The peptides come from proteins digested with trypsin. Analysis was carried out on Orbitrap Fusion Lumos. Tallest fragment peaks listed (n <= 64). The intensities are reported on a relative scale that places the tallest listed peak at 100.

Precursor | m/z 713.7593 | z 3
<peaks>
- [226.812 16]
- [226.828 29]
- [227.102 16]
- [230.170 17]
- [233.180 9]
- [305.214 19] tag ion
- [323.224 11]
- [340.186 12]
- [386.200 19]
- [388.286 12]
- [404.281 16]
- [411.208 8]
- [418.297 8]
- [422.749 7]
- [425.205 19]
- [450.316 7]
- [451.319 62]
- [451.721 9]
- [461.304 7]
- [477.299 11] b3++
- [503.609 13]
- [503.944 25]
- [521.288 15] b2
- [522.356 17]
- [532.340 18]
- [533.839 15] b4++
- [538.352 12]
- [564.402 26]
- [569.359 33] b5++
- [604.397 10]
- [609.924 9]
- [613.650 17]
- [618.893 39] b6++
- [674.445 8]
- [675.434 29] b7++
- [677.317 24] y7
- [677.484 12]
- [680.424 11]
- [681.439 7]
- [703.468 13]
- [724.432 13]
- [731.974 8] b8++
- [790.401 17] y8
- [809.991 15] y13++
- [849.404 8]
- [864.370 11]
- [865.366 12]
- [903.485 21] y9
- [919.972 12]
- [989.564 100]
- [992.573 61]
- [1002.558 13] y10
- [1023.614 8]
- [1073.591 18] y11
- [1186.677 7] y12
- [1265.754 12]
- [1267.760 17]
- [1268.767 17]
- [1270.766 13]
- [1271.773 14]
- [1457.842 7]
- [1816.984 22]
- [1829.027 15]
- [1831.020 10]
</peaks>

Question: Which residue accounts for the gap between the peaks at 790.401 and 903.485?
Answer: gap=113.084; residue=leucine or isoleucine (L/I); residue mass=113.084

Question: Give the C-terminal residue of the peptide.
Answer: Arginine, i.e. R.

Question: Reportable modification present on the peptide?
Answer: Yes, as follows: a TMTpro tag on the N-terminus and a TMTpro tag on K3.

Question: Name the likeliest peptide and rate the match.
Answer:
1. [TMTpro]-TDK[TMTpro]IAVLLGGTSAER | near certain, 99%

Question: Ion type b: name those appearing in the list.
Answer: b2, b3, b4, b5, b6, b7 and b8.

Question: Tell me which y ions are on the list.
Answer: y7, y8, y9, y10, y11, y12 and y13.

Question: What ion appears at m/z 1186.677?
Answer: At m/z 1186.677: y12, corresponding to the last 12 residues (IAVLLGGTSAER), charge 1+.

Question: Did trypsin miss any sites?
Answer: The enzyme failed to cut after K3, giving a count of 1.